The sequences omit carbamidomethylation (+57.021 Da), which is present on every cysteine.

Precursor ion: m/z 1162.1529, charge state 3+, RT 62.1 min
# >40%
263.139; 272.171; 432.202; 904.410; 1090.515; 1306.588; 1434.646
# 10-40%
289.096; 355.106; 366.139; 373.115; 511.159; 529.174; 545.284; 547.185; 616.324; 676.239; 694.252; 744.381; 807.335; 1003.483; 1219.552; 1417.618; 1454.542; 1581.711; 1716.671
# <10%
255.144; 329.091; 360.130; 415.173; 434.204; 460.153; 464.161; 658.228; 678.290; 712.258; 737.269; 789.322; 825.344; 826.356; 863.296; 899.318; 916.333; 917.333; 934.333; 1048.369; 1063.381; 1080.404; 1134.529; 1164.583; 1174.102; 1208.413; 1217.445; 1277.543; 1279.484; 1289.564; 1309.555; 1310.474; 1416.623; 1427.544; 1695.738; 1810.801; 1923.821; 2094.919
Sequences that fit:
1) ETCSSFIYGGCQGNNNNFQSESVCQAICPR	firm, 99%
Precursor mass error: +0.9 ppm | Matched intensity: 70% | Measured neutral mass: 3483.437 Da | Order taken from the database: E1-F6, Y8-Q12, G13-N14, P29-R30
Peak identities: 255.144 = y2-NH3, 272.171 = y2, 289.096 = int. CQ, 360.130 = int. CQA, 373.115 = b3-H2O, 415.173 = y3-NH3, 432.202 = y3, 460.153 = b4-H2O, 545.284 = y4, 547.185 = b5-H2O, 616.324 = y5, 694.252 = b6-H2O, 712.258 = b6, 744.381 = y6, 807.335 = b7-H2O, 825.344 = b7, 904.410 = y7, 1003.483 = y8, 1090.515 = y9, 1219.552 = y10, 1289.564 = y11-NH3, 1306.588 = y11, 1416.623 = y12-H2O, 1417.618 = y12-NH3, 1434.646 = y12, 1581.711 = y13, 1695.738 = y14, 1923.821 = y16, 2094.919 = y18

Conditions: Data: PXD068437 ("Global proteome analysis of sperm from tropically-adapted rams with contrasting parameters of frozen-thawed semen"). The origin of the sample is Ovis aries. Sample details: strain: hair sheep. Enzyme: trypsin. Tandem mass spectra were obtained on Q Exactive Plus.